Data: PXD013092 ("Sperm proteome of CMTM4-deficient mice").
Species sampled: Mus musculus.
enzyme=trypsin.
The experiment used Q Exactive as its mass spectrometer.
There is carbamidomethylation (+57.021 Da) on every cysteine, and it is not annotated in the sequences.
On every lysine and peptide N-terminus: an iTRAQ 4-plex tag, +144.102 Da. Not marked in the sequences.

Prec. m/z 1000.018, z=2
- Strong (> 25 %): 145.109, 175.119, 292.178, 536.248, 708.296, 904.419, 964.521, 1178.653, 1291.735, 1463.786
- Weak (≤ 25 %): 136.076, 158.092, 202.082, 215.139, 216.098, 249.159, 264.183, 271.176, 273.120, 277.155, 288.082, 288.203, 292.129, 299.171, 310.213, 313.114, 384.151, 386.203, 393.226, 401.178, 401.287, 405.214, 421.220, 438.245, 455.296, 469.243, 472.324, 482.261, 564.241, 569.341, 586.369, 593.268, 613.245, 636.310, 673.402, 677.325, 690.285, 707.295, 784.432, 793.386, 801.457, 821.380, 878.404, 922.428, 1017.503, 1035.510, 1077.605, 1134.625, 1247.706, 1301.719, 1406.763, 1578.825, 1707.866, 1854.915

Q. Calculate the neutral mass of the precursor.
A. The calculation (m/z − 1.00728) × 2 returns 1998.021 Da.

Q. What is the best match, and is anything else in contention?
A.
- FEDGDLTLYQSNAILR | 0.99

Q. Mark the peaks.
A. Imm-Y 136.076 | tag ion 145.109 | y1-NH3 158.092 | y1 175.119 | int. SN 202.082 | int. LT 215.139 | int. QS 216.098 | int. LY-CO 249.159 | a1 264.183 | y2-NH3 271.176 | int. SNA 273.120 | int. LY 277.155 | int. DGD 288.082 | y2 288.203 | int. YQ 292.129 | b1 292.178 | int. NAI 299.171 | int. SNAI 386.203 | a2 393.226 | int. QSNA 401.178 | y3 401.287 | int. LYQ 405.214 | b2 421.220 | y4-NH3 455.296 | y4 472.324 | b3 536.248 | y5-NH3 569.341 | y5 586.369 | b4 593.268 | y6 673.402 | b5-H2O 690.285 | b5 708.296 | y7-NH3 784.432 | a6 793.386 | y7 801.457 | b6 821.380 | b7-H2O 904.419 | b7 922.428 | y8 964.521 | b8-H2O 1017.503 | b8 1035.510 | y9 1077.605 | y10 1178.653 | y11 1291.735 | y12 1406.763 | y13 1463.786 | y14 1578.825 | y15 1707.866

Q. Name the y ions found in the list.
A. y1, y2, y3, y4, y5, y6, y7, y8, y9, y10, y11, y12, y13, y14 and y15.

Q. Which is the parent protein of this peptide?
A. Glutathione S-transferase P 2 (Gstp2, P46425), residues 56 to 71 (not unique: other genes encoding it, 1).